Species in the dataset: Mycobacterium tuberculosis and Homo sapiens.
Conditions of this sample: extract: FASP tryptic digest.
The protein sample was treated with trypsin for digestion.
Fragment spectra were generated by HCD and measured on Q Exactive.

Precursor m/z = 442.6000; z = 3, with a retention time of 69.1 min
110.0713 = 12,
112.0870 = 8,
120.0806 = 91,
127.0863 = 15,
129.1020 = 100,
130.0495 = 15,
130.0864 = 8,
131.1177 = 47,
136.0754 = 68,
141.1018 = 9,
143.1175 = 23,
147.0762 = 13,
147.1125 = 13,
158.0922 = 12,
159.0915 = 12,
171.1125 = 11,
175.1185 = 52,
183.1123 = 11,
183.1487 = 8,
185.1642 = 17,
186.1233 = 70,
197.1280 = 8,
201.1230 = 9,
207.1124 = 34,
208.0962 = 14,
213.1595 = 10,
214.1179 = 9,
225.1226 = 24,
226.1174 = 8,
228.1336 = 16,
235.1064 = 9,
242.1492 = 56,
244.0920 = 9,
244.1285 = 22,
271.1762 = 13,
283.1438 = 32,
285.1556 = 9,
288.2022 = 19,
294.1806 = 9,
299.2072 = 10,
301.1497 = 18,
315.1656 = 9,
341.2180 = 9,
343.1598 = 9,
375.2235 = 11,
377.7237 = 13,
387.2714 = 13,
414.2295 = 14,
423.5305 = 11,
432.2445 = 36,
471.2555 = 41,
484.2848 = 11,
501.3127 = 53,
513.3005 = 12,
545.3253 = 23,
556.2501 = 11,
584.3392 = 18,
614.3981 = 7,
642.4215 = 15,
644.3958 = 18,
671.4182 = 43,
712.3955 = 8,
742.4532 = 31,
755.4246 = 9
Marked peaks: {"y1": 175.1185, "y2": 288.2022, "y3": 387.2714, "y4": 501.3127, "y5": 614.3981, "y6": 671.4182, "y7": 742.4532, "b2": 244.1285, "b3": 315.1656, "b5": 471.2555, "b6": 584.3392, "b8": 712.3955, "y1-NH3": 158.0922, "y2-NH3": 271.1762, "y4-NH3": 484.2848, "b2-H2O": 226.1174, "int. AGV": 228.1336, "int. IAG": 242.1492, "int. DAG": 244.0920, "int. GLN": 285.1556, "int. AGVI": 341.2180, "int. DAGV": 343.1598, "R-NH3 immonium": 112.0870}
Possible identities: {"KDAGVIAGLNVLR": 0.99}
Error: -3.4 ppm
Backbone bonds with an ion: 10 of 12
Observed mass: 1324.778 Da
Specificity: one end was not made by the enzyme
Residues the ladder does not order: K1-D2, G4-V5